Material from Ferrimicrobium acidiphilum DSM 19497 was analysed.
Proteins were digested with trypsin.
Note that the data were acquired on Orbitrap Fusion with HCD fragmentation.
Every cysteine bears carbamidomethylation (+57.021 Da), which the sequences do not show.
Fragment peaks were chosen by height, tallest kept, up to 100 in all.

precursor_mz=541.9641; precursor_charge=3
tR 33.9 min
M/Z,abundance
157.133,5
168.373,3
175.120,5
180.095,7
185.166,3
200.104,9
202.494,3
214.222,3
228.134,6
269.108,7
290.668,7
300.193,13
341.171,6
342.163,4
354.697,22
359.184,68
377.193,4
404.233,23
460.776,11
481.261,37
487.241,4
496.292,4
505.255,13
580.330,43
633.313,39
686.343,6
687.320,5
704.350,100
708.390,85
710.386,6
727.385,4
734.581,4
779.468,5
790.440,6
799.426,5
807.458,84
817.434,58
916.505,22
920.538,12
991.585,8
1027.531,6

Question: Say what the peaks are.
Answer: 175.12 y1 +R; 377.19 y2 +W(+15.99); 505.26 y3 +Q; 633.31 y4 +Q; 704.35 y5 +A; 817.43 y6 +I; 916.51 y7 +V; 269.11 b2 +HM; 481.26 b4 +LV; 580.33 b5 +V; 290.67 b5^2+; 708.39 b6 +Q; 354.70 b6^2+; 807.46 b7 +V; 404.23 b7^2+; 920.54 b8 +I; 460.78 b8^2+; 991.59 b9 +A; 496.29 b9^2+; 359.18 y2-18; 487.24 y3-18; 687.32 y5-17; 1027.53 y8-17; 779.47 a7; 200.10 int. AQ; 228.13 int. VQ

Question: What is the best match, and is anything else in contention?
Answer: HMLVVQVIAQQW(+15.99)R
Estimated confidence: 90%

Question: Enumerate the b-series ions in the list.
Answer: b2, b4, b5, b6, b7, b8 and b9.

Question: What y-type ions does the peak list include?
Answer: y1, y2, y3, y4, y5, y6 and y7.